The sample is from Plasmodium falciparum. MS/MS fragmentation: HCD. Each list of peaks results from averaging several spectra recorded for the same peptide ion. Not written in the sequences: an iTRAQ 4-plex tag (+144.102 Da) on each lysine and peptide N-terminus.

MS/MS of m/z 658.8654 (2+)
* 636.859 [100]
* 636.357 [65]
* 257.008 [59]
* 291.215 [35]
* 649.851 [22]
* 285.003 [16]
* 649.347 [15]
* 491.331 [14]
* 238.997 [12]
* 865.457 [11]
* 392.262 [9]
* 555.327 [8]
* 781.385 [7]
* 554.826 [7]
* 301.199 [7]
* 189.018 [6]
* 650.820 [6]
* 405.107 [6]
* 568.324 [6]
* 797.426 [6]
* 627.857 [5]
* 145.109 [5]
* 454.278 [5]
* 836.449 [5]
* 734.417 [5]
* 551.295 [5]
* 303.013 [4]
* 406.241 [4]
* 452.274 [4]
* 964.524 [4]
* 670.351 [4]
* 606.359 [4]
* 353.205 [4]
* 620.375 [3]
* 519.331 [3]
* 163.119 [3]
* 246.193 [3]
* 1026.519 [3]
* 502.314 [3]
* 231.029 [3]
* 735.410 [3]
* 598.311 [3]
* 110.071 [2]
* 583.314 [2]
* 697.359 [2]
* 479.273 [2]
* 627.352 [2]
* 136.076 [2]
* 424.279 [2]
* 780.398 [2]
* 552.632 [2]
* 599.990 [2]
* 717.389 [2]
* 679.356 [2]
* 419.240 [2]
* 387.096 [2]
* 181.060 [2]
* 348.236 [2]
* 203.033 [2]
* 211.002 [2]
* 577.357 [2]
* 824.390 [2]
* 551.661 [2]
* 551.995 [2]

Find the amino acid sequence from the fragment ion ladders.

The precursor ion at m/z 658.8654 carries charge 2+, so its neutral mass is 1315.716 Da.

y ladder as read from the C-terminus, with water plus a proton (19.018) as the base:
y1 291.215: +272.197 = K(+144.10)
y2 406.241: +115.026 = D
y3 519.331: +113.090 = L/I
y4 620.375: +101.044 = T
y5 734.417: +114.042 = N
y6 865.457: +131.040 = M
y7 964.524: +99.067 = V
Mass difference, last y ion to MH+: 352.20 = a gap that could be A + H, after taking off the terminal +144.10

b ladder from the N-terminus, baseline proton = 1.007:
b2 353.205: +352.198 = a gap that could be A + H, after taking off the terminal +144.10
b3 452.274: +99.069 = V
b4 583.314: +131.040 = M
b5 697.359: +114.045 = N
b? 1026.519: +329.160 = residues left unassigned
Gap from the last b ion to MH+ - H2O: 272.19 = K(+144.10)

These steps get as far as [gap 352.198]VMNTLDK, leaving the gaps open. Any L could be I.

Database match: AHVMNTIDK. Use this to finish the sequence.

[+144.1021]-AH weighs 352.198, for the gap of 352.198.
Whole peptide: calculated 1315.716 Da, measured 1315.716.

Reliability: 0.99
Peak identities:
110.071 immonium H
145.109 whole tag
291.215 y1
353.205 b2
406.241 y2
424.279 a3
452.274 b3
519.331 y3
551.295 y8^2+
555.327 a4
583.314 b4
620.375 y4
679.356 b5-18
697.359 b5
717.389 y5-17
734.417 y5
735.410 y5 isotope
780.398 b6-18
781.385 b6-17
865.457 y6
964.524 y7
1026.519 b8